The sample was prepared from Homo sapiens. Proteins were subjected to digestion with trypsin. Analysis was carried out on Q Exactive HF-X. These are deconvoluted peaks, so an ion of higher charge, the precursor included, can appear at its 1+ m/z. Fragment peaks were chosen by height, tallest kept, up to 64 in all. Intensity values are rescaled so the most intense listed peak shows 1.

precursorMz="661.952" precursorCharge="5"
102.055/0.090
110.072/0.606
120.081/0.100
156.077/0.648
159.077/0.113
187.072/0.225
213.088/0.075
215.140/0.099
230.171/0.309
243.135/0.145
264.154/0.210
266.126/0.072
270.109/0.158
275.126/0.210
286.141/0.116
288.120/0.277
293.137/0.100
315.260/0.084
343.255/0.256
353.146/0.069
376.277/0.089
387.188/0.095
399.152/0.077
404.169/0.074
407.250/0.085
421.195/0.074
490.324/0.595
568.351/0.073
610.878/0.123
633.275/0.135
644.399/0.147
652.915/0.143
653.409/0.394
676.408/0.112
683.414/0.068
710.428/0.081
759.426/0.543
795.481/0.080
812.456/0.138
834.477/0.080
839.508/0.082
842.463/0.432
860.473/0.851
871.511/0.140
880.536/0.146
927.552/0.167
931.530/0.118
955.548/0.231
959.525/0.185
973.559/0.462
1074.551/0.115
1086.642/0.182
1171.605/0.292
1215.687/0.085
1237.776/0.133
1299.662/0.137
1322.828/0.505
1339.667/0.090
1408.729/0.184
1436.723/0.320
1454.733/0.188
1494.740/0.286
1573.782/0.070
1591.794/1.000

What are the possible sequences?
[TMT6plex]-IFPGDTILETGEVIPPMK[TMT6plex]EFPDQHH
Confidence: 0.99

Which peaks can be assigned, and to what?
156.077 y1 | 293.137 y2 | 421.195 y3 | 633.275 y5 | 1494.740 y10 | 1591.794 y11 | 343.255 b1 | 490.324 b2 | 644.399 b4 | 759.426 b5 | 860.473 b6 | 973.559 b7 | 1086.642 b8 | 1215.687 b9 | 275.126 y2-H2O | 404.169 y3-NH3 | 1573.782 y11-H2O | 842.463 b6-H2O | 955.548 b7-H2O | 315.260 a1 | 159.077 int TG | 187.072 int GE | 213.088 int PD | 215.140 int TI | 243.135 int LE | 266.126 int QH | 270.109 int PGD | 286.141 int GEV | 288.120 int ETG | 387.188 int GDTI | 683.414 int PPMK[TMT6plex] | 812.456 int PPMK[TMT6plex]E | 959.525 int PPMK[TMT6plex]EF | 102.055 Imm-E | 110.072 Imm-H | 120.081 Imm-F | 230.171 cleaved tag

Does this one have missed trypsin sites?
1 (after K18).

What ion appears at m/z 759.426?
The ion b5 accounts for m/z 759.426: the first 5 residues (IFPGD), charge 1+.

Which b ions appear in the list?
b1, b2, b4, b5, b6, b7, b8 and b9.

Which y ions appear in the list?
y1, y2, y3, y5, y10 and y11.